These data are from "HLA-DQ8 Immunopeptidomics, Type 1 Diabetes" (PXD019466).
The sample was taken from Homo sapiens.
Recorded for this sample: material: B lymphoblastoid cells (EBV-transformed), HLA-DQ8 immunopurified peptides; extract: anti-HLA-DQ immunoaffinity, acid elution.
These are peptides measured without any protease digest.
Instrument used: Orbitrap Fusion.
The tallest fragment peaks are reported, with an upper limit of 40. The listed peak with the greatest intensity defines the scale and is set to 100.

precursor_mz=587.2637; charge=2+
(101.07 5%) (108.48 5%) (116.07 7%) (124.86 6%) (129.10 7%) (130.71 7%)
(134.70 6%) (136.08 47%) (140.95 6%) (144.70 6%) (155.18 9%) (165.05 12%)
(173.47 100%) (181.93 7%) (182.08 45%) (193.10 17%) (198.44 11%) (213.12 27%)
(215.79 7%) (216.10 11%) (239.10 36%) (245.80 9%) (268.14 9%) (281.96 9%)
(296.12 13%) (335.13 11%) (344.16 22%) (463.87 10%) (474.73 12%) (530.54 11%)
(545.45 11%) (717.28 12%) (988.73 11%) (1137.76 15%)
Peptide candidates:
  SQQLSGGYGGGY: very strong, 99%
Modifications: none
Elemental formula: C50H72N14O19
Explained intensity: 37%
Neutral mass: 1172.513 Da
Order taken from the database: S1-Q2, S5-G9
Assignments: 101.07 is Q immonium, 136.08 is Y immonium, 182.08 is y1, 216.10 is b2, 239.10 is y2, 296.12 is y3, 335.13 is y4-H2O, 344.16 is b3, 717.28 is y8